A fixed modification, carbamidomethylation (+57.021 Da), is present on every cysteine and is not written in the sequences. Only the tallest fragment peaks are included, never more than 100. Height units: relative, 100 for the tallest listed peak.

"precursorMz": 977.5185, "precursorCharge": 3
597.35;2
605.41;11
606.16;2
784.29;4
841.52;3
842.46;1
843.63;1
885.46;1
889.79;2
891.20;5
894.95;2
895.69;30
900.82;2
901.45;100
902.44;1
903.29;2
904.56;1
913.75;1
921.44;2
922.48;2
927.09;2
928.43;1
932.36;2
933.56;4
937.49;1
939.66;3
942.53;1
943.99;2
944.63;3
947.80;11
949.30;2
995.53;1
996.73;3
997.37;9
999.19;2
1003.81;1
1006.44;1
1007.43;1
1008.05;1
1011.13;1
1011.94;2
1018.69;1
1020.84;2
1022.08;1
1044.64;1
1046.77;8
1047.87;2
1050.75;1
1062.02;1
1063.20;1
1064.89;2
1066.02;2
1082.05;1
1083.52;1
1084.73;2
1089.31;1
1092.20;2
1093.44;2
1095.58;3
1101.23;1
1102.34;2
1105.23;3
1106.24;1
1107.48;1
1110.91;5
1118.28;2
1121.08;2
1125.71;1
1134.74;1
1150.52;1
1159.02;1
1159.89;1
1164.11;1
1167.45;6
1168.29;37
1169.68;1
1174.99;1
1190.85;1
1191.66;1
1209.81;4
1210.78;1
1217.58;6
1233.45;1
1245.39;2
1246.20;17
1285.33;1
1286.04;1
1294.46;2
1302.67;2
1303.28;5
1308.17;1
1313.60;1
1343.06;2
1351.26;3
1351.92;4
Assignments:
m/z 1209.81: y(11)+
m/z 605.41: y(11)++
m/z 841.52: y(15)++
m/z 891.20: y(16)++ +V
m/z 947.80: y(17)++ +I
m/z 997.37: y(18)++ +V
m/z 1046.77: y(19)++ +V
m/z 1110.91: y(20)++ +Q
m/z 1351.26: y(25)++
m/z 901.45: y(25)+++
m/z 597.35: b(6)+
m/z 1095.58: y(10)-NH3+
m/z 921.44: b(9)-NH3+
m/z 1210.78: y(11)+ isotope
Peptide candidates: {"DNPNGVNQVVIVDLEDPSNVLRRPISA": 0.99}
Modifications: none; Chemical formula: C125H208N38O43; Precursor mass error: +2.7 ppm; Bond coverage: 9 of 26; Organism: Schizosaccharomyces pombe; Precursor neutral mass: 2929.534 Da; Order taken from the database: D1-N2, P3-V6, D13-D16, P17-A27

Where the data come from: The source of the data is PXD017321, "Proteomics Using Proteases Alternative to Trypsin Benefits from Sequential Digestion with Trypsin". Organism: Schizosaccharomyces pombe OY26. Sample details: strain: oy26; material: whole cell lysate; extract: in-gel digest with AspN. The proteins underwent Asp-N digestion. Fragmentation was carried out by CID, with LTQ Orbitrap Elite as the instrument. Fragment masses are of low resolution, good to about 0.5 m/z.